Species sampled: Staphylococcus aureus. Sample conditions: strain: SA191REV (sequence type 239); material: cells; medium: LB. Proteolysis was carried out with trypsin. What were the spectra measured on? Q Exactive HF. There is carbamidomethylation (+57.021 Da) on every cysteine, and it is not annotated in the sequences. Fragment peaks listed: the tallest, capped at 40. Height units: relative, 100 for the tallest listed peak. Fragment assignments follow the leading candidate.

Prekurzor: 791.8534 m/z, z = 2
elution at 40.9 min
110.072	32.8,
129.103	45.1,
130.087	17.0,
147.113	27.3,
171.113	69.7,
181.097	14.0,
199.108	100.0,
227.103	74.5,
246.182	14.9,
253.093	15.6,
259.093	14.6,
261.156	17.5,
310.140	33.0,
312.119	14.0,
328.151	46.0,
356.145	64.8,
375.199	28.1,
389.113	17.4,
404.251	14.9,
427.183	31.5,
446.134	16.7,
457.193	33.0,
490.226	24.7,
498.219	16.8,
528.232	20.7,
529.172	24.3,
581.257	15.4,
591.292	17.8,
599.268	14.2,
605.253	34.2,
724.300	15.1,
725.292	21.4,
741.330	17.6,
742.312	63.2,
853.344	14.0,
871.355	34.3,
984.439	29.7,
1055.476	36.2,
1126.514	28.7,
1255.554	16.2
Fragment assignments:
110.072 → H immonium
129.103 → y1-H2O
130.087 → y1-NH3
147.113 → y1
171.113 → a2
181.097 → b2-H2O
199.108 → b2
227.103 → PE internal
253.093 → HD internal
259.093 → EE internal
261.156 → y2
310.140 → b3-H2O
328.151 → b3
356.145 → PEE internal
375.199 → y3
427.183 → PEEA internal
457.193 → b4
490.226 → y4
498.219 → PEEAA internal
528.232 → b5
581.257 → b6-H2O
599.268 → b6
605.253 → y5
724.300 → y6-H2O
725.292 → y6-NH3
741.330 → y13²⁺
742.312 → y6
853.344 → y7-H2O
871.355 → y7
984.439 → y8
1055.476 → y9
1126.514 → y10
1255.554 → y11
Candidate: TPEEAALEHDDNNK, probability 99%
PTMs: none
Formula: C64H99N19O28
Mass error: +1.0 ppm
Explained intensity: 90%
Precursor neutral mass: 1581.692 Da